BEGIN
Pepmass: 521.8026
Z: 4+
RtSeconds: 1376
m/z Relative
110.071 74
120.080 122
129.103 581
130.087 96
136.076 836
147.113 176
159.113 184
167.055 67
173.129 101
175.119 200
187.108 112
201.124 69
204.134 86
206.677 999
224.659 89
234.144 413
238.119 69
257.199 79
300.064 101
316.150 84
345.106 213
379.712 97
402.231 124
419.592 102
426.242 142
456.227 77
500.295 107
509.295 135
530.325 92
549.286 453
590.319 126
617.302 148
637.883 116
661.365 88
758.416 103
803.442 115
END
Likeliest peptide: KKPPVQRPQITYVSVESK (90%)
Modifications: none; Calculated mass: 2083.1790 Da; Mass error: +1.1 ppm; Bond coverage: 5 of 17; Source protein: Large ribosomal subunit protein uL3 (rpl3, Q8TZZ8); Observed mass: 2083.181 Da; Order not shown by the fragments: P3-Q9, I10-V13, S14-E16
Identified fragments: 147.113 y1, 234.144 y2, 549.286 y5, 257.199 b2, 129.103 b2^2, 530.325 b9^2, 130.087 y1-NH3, 159.113 int. VS-CO, 187.108 int. VS, 316.150 int. SVE, 136.076 imm Y

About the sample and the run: The sample under study is from Pyrococcus furiosus. The digesting enzyme was trypsin. The instrument in this experiment was Q Exactive HF.